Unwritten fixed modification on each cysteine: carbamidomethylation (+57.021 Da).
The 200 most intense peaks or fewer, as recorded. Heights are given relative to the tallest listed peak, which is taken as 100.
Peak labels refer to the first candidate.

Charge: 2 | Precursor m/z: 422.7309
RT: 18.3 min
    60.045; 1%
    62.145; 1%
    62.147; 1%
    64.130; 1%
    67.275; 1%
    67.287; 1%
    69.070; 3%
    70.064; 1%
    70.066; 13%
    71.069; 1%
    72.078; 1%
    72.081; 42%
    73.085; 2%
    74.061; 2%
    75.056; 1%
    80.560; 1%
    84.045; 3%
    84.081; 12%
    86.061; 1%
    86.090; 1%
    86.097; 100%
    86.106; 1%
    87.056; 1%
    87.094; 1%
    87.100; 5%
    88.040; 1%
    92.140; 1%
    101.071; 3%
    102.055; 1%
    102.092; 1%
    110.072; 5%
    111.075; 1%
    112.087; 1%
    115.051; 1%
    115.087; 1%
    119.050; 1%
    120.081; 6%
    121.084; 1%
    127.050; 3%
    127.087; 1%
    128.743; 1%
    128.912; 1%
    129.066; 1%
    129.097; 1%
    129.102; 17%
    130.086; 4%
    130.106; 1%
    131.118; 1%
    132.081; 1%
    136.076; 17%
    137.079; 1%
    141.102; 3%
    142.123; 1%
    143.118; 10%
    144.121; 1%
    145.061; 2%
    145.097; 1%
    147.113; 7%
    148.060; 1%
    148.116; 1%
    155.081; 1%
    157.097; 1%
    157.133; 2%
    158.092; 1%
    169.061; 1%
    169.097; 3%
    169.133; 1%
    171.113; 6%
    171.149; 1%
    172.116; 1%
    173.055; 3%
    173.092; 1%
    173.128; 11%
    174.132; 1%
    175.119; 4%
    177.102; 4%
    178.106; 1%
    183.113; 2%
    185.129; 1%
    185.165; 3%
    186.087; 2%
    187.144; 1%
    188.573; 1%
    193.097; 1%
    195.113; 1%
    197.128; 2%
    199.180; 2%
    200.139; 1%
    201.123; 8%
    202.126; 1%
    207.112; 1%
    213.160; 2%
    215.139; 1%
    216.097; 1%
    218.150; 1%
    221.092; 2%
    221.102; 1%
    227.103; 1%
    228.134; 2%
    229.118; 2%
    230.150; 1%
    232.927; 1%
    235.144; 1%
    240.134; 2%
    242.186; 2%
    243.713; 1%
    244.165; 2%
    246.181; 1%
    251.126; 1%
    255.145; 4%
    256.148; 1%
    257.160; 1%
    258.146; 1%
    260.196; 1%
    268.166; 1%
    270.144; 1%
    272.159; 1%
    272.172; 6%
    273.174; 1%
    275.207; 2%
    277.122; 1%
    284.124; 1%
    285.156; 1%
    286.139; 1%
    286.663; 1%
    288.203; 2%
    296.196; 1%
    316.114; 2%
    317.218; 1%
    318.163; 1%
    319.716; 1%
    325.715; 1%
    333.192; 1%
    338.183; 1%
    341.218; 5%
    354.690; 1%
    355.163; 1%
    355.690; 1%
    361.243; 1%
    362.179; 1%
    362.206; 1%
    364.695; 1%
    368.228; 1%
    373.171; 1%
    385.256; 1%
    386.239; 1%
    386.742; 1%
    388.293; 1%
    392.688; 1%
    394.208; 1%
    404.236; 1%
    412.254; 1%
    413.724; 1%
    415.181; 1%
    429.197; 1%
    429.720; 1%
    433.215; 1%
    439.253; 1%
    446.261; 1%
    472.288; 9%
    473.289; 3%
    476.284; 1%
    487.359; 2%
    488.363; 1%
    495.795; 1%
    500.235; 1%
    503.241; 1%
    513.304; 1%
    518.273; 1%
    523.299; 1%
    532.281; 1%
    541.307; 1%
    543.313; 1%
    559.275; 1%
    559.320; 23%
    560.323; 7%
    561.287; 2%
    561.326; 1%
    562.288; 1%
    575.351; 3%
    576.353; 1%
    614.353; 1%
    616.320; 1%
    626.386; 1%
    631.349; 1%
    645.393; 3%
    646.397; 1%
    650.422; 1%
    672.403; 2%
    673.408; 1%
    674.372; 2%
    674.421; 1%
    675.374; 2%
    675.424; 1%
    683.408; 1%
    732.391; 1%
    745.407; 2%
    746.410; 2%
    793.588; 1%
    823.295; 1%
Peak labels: 175.119 y1+, 272.172 y2+, 385.256 y3+, 472.288 y4+, 559.320 y5+, 672.403 y6+, 173.055 b2+, 286.139 b3+, 373.171 b4+, 158.092 y1-NH3+, 255.145 y2-NH3+, 368.228 y3-NH3+, 228.134 y4-NH3++, 541.307 y5-H2O+, 355.163 b4-H2O+, 145.061 a2+, 258.146 a3+, 413.724 p-H2O++, 173.128 int IS-CO, 183.113 int IS-H2O, 201.123 int IS, 229.118 int DI, 60.045 Imm-S, 70.066 Imm-P, 86.097 Imm-L/I, 88.040 Imm-D, 112.087 Imm-R-NH3, 71.069 Imm-P isotope, 174.132 int IS-CO isotope, 202.126 int IS isotope, 256.148 y2-NH3+ isotope, 273.174 y2+ isotope, 473.289 y4+ isotope, 560.323 y5+ isotope, 561.326 y5+ 2nd isotope, 673.408 y6+ isotope
Call: GDISSIPR
Est. probability: 0.99
Mods: none | Molecular formula: C35H61N11O13 | Species: Acetivibrio thermocellus | Order not fixed by the main ion series: G1-D2

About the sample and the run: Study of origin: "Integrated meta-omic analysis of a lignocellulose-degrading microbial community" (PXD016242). Sample details: organism: SEM1b microbial consortium (Ruminiclostridium thermocellum, Coprothermobacter proteolyticus, Methanothermobacter thermautotrophicus and others); material: cells from culture; medium: spruce cellulose medium; time: 23 h. Protein digestion was performed with trypsin. Spectra were acquired by HCD fragmentation; the instrument was Q Exactive.